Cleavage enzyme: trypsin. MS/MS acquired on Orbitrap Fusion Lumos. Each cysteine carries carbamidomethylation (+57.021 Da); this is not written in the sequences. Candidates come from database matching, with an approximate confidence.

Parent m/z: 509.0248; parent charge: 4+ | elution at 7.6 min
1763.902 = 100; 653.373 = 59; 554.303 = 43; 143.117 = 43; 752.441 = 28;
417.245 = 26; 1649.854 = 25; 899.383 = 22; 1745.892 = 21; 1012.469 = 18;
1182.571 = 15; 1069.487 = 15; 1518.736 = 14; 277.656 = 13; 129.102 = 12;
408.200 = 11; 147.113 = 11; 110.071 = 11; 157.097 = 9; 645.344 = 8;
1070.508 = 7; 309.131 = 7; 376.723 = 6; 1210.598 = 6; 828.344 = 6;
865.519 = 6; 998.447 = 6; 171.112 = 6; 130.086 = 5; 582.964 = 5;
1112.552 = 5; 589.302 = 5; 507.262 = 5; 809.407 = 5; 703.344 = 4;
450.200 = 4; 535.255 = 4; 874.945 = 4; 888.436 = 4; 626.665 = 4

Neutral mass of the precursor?
From (m/z − 1.00728) × 4 we get 2032.070 Da.

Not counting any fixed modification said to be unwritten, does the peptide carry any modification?
No, none to report.

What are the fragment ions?
147.113 = y1 +K; 417.245 = y4 +GNV; 554.303 = y5 +H; 277.656 = y5++; 653.373 = y6 +V; 752.441 = y7 +V; 376.723 = y7++; 865.519 = y8 +L; 1649.854 = y15; 1763.902 = y16 +N; 645.344 = y18+++ +GI; 157.097 = b2 +VG; 130.086 = y1-NH3; 1745.892 = y16-H2O; 129.102 = a2; 143.117 = int. GI-CO; 171.112 = int. GI; 309.131 = int. HGN; 408.200 = int. VHGN; 110.071 = Imm-H

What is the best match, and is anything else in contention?
1) VGINTDRPDEALVVHGNVK	confident

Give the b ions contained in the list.
b2.

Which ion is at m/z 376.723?
The peak at m/z 376.723 is the ion y7++, which here means the last 7 residues (VVHGNVK), charge 2+.

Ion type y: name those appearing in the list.
y1, y4, y5, y6, y7, y8, y15, y16 and y18.

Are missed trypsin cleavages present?
Missed cleavages: none.